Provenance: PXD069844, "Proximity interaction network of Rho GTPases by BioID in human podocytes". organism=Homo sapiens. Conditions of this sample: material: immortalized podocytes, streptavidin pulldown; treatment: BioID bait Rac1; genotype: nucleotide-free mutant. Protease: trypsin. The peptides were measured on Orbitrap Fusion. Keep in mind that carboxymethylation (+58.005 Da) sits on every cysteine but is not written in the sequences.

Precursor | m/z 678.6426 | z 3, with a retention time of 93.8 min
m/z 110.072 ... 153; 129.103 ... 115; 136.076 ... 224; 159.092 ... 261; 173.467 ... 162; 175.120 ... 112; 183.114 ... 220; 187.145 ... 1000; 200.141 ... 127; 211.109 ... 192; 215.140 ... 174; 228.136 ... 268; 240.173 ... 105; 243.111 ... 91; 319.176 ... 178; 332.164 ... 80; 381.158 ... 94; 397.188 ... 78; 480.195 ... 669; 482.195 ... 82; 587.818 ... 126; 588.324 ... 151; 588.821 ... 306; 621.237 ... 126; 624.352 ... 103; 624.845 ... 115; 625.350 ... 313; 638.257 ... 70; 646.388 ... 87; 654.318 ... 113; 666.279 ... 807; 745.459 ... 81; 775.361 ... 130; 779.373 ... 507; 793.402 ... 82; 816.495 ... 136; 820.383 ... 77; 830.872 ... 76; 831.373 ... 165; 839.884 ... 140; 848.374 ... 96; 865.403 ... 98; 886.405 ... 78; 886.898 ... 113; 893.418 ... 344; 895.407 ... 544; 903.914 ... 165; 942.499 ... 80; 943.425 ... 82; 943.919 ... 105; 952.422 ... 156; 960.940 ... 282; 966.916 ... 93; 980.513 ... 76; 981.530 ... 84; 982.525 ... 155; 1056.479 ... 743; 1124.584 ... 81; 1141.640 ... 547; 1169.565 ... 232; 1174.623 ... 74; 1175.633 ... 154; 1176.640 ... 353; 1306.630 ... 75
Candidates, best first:
1. LNQENEHIYNLWCSGR [fairly high, 90%]
Calculated monoisotopic mass: 2032.9061 Da | Cleavages seen: 13 of 15 | Protein's organism: Homo sapiens | Observed mass: 2032.906 Da | Order not shown by the fragments: N5-E6, S14-G15
Peaks accounted for:
110.072	imm H
136.076	imm Y
159.092	imm W
175.120	y1
200.141	a2
211.109	b2-NH3
228.136	b2
319.176	y3
381.158	internal-NEH
480.195	y4
666.279	y5
775.361	y12²⁺
779.373	y6
830.872	y13-H2O²⁺
831.373	y13-NH3²⁺
839.884	y13²⁺
848.374	b7-NH3
865.403	b7
893.418	y7
895.407	y14-NH3²⁺
903.914	y14²⁺
952.422	y15-NH3²⁺
960.940	y15²⁺
1056.479	y8
1169.565	y9
1306.630	y10